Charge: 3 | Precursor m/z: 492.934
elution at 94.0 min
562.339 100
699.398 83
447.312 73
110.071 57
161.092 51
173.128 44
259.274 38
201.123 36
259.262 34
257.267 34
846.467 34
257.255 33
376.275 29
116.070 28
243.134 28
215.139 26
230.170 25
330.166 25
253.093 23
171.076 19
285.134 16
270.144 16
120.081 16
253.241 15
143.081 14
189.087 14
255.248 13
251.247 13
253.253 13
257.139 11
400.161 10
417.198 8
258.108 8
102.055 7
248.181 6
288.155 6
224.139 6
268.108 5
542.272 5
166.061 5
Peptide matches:
#1 TSSLEIFHDAK(tmt) | 0.99
Molecular formula: C63[13C]4H106N15[15N]O21 | Monoisotopic mass: 1475.7823 Da | Backbone bonds with an ion: 6 of 10 | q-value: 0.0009 | Protein: Vitellinogen open beta-sheet domain-containing protein (MGAL_10B011716, A0A8B6HL13) | Protein positions: 976-986 | Observed mass: 1475.780 Da
Peak annotations: imm(E) at 102.055, imm(H) at 110.071, imm(F) at 120.081, a2+ at 161.092, b2-H2O+ at 171.076, internal SL-CO at 173.128, b2+ at 189.087, internal SL at 201.123, internal LE-CO at 215.139, tag ion at 230.170, internal LE at 243.134, internal HD at 253.093, internal FH-CO at 257.139, b3-H2O+ at 258.108, internal SSL-H2O at 270.144, internal FH at 285.134, internal SSL at 288.155, internal SLE at 330.166, y1+ at 376.275, internal FHD at 400.161, internal SSLE at 417.198, y2+ at 447.312, y3+ at 562.339, y4+ at 699.398, y5+ at 846.467

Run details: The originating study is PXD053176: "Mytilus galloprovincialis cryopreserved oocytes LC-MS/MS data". The sample was sourced from Mytilus galloprovincialis. Experimental condition: material: oocytes; multiplexed conditions: seawater control, DMSO 1.5 M, ethylene glycol 1.5 M, each cryoprotectant with flash freezing or monitored slow freezing; fraction: 5. For digestion, trypsin was used. These spectra were measured on LTQ Orbitrap Elite.